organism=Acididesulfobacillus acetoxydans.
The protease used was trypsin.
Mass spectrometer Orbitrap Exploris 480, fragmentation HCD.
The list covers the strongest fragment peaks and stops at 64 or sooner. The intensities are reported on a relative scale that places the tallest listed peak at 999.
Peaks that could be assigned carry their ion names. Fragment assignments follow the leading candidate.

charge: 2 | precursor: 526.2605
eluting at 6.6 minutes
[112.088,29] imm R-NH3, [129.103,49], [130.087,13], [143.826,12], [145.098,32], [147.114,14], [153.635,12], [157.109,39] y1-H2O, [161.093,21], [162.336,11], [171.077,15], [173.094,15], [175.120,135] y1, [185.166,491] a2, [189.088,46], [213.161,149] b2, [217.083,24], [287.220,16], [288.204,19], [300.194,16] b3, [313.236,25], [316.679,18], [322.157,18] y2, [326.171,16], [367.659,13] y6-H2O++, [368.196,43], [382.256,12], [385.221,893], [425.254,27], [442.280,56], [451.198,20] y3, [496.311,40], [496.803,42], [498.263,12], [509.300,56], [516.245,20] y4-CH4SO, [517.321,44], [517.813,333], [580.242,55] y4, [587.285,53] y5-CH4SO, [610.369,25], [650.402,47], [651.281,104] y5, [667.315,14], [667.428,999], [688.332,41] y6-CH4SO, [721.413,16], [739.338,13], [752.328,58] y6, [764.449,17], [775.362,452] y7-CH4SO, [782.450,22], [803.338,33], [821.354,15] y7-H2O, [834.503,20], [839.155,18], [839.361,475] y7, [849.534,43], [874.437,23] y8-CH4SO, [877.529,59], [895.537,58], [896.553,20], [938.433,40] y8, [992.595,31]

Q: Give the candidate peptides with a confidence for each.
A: LVSTAEEM(ox)R (confidence 99%)
Further peaks fit a co-eluting peptide: RLDPKPGLR, 2+, precursor 526.32. Ions: y2 288.204, b3 385.221, y4 442.280, b5 610.369, y6 667.428, b7 764.449, b8 877.529, y8 895.537